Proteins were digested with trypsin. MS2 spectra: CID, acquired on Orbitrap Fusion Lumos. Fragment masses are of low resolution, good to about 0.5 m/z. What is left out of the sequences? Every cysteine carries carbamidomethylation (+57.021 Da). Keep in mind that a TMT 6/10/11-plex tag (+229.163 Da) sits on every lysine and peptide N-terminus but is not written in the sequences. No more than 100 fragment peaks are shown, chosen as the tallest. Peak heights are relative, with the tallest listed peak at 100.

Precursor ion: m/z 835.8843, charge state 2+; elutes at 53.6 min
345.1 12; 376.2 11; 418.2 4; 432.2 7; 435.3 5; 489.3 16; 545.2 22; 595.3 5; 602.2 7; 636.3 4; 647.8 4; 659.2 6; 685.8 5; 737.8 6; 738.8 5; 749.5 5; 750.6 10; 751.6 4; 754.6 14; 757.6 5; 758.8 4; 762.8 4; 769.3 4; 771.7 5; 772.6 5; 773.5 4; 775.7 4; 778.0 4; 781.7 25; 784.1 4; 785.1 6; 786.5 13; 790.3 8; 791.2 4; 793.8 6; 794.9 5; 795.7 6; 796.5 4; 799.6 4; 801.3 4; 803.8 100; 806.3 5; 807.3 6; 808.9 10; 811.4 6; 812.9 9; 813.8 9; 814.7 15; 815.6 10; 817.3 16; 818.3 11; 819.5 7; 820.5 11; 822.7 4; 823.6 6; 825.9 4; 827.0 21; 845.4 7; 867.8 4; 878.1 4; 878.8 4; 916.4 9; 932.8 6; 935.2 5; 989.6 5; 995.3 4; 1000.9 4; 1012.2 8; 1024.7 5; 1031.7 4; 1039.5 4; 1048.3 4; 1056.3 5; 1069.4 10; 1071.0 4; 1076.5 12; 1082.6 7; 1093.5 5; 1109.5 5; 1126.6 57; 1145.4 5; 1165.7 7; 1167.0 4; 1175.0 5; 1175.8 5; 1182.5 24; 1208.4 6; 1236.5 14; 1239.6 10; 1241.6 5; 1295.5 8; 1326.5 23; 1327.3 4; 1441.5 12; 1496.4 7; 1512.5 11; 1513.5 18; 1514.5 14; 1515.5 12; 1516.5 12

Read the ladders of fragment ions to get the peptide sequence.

Since the precursor at m/z 835.8843 has charge 2+, its neutral mass is 1669.754 Da.

With water plus a proton (19.018) as the starting point, the y ladder from the C-terminus reads:
y? 435.3: +416.3 = an unassigned stretch
y? 595.3: +160.0 = C(+57.02)
y? 1069.4: +474.1 = an unassigned stretch
y? 1126.6: +57.2 = G
y? 1239.6: +113.0 = L/I
y? 1326.5: +86.9 = S
What remains between the final y ion and the whole peptide (MH+)? 344.3 = D with the terminal +229.16

b series, N-terminal end first, starting from the mass of a proton (1.007):
b1 345.1: +344.1 = D with the terminal +229.16
b2 432.2: +87.1 = S
b3 545.2: +113.0 = L/I
b4 602.2: +57.0 = G
b5 659.2: +57.0 = G
b6 845.4: +186.2 = W
b7 916.4: +71.0 = A
b8 1076.5: +160.1 = C(+57.02)
b9 1236.5: +160.0 = C(+57.02)
Going from the last b ion to the whole peptide (MH+ minus water): 416.3 = an unassigned stretch

These singly charged ions give only part of the sequence: DSLGGWACC[416.3 Da]. Each L may be isoleucine.

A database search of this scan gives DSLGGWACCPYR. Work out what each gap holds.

PYR weighs 416.217, for the gap of 416.3.
Whole peptide: calculated 1669.754 Da, measured 1669.754.

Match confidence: confident
Explained peaks:
y3	435.3
y4	595.3
y8	1069.4
y9	1126.6
y10	1239.6
y11	1326.5
b1	345.1
b2	432.2
b3	545.2
b4	602.2
b5	659.2
b6	845.4
b7	916.4
b8	1076.5
b9	1236.5
y3-NH3	418.2
y7-NH3	995.3
y9-NH3	1109.5
p-H2O 2+	827.0